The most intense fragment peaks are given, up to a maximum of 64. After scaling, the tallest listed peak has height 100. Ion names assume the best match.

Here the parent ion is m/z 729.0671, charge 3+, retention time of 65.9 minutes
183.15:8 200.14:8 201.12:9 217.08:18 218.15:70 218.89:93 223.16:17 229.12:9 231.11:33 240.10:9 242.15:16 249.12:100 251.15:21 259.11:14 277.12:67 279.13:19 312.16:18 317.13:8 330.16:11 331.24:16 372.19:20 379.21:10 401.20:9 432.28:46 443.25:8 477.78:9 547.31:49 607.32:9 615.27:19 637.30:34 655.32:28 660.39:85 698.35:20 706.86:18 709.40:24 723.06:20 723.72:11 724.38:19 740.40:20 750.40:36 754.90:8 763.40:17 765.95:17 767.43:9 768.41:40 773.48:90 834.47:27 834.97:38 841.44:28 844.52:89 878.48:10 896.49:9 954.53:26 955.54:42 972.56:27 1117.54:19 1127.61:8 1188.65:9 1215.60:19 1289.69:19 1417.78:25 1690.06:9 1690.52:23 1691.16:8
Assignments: y2 +AK (218.15) | y3 +I (331.24) | y4 +T (432.28) | y5 +D (547.31) | y6 +L (660.39) | y7 +L (773.48) | y8 +A (844.52) | y9 +Q (972.56) | y11 +SE (1188.65) | y12 +T (1289.69) | y13 +K (1417.78) | y13++ (709.40) | y14++ +I (765.95) | y15++ +H (834.47) | b2 +EF (277.12) | b5 +LQH (655.32) | b6 +I (768.41) | b7 +K (896.49) | b10++ +TSE (607.32) | b12++ +QA (706.86) | b13++ +L (763.40) | y2-H2O (200.14) | y2-NH3 (201.12) | y9-NH3 (955.54) | y9-H2O++ (477.78) | b2-H2O (259.11) | b3-H2O (372.19) | b5-H2O (637.30) | b6-H2O (750.40) | b7-H2O (878.48) | b12-NH3++ (698.35) | b13-NH3++ (754.90) | a2 (249.12) | p-H2O+++ (723.06) | SE internal (217.08) | HI-CO internal (223.16) | LD internal (229.12) | LQ internal (242.15) | HI internal (251.15) | LDT-H2O internal (312.16) | LDT internal (330.16) | LQH internal (379.21) | DTIA internal (401.20) | LLDT internal (443.25) | y15++ iso1 (834.97)
First choice: EFLQHIKTSEQALLDTIAK (prob. 99%)
Theoretical neutral mass: 2184.1790 Da
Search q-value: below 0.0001
Observed mass: 2184.179 Da
Stretches of unproven order: E1-F2, L3-Q4, S9-E10, A18-K19

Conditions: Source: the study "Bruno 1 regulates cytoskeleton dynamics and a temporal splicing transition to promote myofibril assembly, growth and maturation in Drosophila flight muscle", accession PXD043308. The sample was obtained from Drosophila melanogaster. Experimental condition: material: flight muscle. The digesting enzyme was trypsin. Spectra from Q Exactive HF, fragmentation method HCD.